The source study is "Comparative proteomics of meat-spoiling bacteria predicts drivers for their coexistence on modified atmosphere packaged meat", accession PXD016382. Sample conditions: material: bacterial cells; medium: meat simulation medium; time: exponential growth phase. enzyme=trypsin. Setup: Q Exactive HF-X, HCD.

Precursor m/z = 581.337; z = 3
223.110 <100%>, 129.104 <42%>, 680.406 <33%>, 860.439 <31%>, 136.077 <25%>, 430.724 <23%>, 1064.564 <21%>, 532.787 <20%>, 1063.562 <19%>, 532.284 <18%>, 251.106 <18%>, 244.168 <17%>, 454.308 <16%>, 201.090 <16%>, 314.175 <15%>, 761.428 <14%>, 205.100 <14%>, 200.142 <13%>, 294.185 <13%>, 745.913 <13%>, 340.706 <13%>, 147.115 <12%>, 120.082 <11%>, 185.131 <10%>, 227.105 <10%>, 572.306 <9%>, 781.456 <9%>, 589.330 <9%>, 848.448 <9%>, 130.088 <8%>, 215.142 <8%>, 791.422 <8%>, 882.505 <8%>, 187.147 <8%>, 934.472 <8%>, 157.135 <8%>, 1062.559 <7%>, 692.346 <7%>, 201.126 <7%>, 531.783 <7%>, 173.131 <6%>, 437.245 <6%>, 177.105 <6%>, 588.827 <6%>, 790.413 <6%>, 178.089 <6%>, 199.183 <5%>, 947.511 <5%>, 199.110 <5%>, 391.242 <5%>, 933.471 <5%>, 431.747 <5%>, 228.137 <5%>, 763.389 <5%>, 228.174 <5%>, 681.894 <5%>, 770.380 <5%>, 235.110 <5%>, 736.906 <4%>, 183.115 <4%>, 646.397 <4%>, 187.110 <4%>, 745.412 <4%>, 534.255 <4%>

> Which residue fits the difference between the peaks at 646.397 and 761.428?
It works out to 115.031, which fits aspartate (D) (residue mass 115.027).

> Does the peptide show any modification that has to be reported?
No modifications to list.

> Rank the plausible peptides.
VKYAALDVTTPEPLPK (firm)

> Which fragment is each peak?
y1	147.12
y2	244.17
y4	454.31
y6	680.41
y6^2	340.71
y7	781.46
y8	882.51
b2	228.17
b3	391.24
b6	646.40
b7	761.43
y1-18	129.10
y1-17	130.09
internal-PEPL	437.25
Imm-Y	136.08